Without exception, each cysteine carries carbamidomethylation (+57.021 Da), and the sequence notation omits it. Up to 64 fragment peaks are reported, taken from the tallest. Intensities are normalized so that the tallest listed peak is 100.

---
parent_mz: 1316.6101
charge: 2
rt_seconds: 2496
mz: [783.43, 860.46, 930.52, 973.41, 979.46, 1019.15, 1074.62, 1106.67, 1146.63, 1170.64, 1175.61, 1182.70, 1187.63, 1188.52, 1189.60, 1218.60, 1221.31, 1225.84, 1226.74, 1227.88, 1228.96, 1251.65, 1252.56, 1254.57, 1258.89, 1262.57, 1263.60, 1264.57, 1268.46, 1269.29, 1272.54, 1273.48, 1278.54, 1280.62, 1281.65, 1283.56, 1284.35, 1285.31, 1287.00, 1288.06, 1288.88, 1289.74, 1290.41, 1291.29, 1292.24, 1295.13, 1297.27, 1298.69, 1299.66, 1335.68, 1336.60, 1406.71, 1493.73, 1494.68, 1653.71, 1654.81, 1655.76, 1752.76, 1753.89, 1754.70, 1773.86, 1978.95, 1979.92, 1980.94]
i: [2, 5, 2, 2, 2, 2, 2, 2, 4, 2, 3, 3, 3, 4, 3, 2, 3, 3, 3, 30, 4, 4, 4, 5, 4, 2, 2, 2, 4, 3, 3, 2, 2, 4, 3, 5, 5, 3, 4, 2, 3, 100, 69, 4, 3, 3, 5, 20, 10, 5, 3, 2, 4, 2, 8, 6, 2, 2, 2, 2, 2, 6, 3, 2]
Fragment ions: y(15) at 1653.71 | y(15) M+1 at 1654.81 | y(18) at 1978.95 | y(8) at 860.46 | y(12) at 1335.68 | y(22)++ at 1146.63 | y(14) at 1493.73 | b(14)-NH3 at 1280.62 | b(14)-NH3 M+1 at 1281.65 | y(18) M+1 at 1979.92 | b(13) at 1226.74 | y(11) at 1175.61 | y(12) M+1 at 1336.60 | y(16) at 1752.76 | y(9) at 973.41 | y(10) at 1074.62 | y(14) M+1 at 1494.68 | y(16) M+1 at 1753.89
Sequences that fit:
- GVLAGQAGPEVCSACTTLGQSSCPPK 0.90
Modifications: only the fixed ones; Elemental formula: C107H178N32O39S3; Calculated monoisotopic mass: 2631.2091 Da; Precursor error: -1.3 ppm; Share of listed intensity explained: 16%; Cleavages seen: 11 of 25; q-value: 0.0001; Source protein: Fibrocystin-L (CHLRE_07g340450v5, A0A2K3DKH4); Protein positions: 3687-3712; Measured neutral mass: 2631.206 Da; Order not fixed by the main ion series: G1-A4, G5-G8, P9-E10, G19-K26

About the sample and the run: Species of origin: Chlamydomonas reinhardtii. Recorded for this sample: run type: fraction series; material: whole cells; fraction: 50. Peptides were produced with trypsin as the protease. Fragmentation: CID. Expect fragment mass errors of up to 0.5 m/z.